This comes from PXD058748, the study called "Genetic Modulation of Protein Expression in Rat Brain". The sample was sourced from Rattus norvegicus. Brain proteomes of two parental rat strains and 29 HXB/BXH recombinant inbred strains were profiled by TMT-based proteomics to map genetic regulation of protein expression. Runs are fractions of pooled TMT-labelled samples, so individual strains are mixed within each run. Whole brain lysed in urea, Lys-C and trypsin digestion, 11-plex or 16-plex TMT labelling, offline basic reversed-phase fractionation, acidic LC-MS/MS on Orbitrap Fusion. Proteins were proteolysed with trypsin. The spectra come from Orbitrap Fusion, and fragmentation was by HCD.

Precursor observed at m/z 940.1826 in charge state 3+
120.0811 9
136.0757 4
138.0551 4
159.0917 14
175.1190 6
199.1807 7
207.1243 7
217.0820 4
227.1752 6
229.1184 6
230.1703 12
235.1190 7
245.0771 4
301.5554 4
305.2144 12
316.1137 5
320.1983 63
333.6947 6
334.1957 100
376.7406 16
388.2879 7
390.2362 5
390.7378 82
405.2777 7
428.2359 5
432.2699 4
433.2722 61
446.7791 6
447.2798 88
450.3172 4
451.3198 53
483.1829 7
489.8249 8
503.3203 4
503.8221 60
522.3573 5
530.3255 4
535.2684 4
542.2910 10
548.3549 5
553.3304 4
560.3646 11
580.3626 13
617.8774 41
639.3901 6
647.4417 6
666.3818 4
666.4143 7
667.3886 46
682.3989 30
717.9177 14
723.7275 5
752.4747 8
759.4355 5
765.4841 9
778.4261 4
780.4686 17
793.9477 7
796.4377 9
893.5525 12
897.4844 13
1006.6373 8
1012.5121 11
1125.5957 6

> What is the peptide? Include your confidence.
- [TMTpro]-QPHILLLDEATSALDTESEK[TMTpro] (almost certain, 98%)

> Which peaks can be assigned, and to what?
int IL-CO 199.1807; int PH-CO 207.1243; int DT 217.0820; int IL 227.1752; int LD 229.1184; int PH 235.1190; int DE 245.0771; whole tag 305.2144; int DEA 316.1137; b3++ 334.1957; b4++ 390.7378; a1+ 405.2777; b1+ 433.2722; b5++ 447.2798; y1+ 451.3198; b6++ 503.8221; b2+ 530.3255; b7++ 560.3646; y2+ 580.3626; b8++ 617.8774; a3+ 639.3901; b3+ 667.3886; b9++ 682.3989; b10++ 717.9177; a4+ 752.4747; b11-H2O++ 759.4355; y4-H2O+ 778.4261; b4+ 780.4686; y4+ 796.4377; b5+ 893.5525; y5+ 897.4844; b6+ 1006.6373; y6+ 1012.5121; y7+ 1125.5957

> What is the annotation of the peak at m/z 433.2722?
The peak at m/z 433.2722 is b1+: the first residue (Q), charge 1+.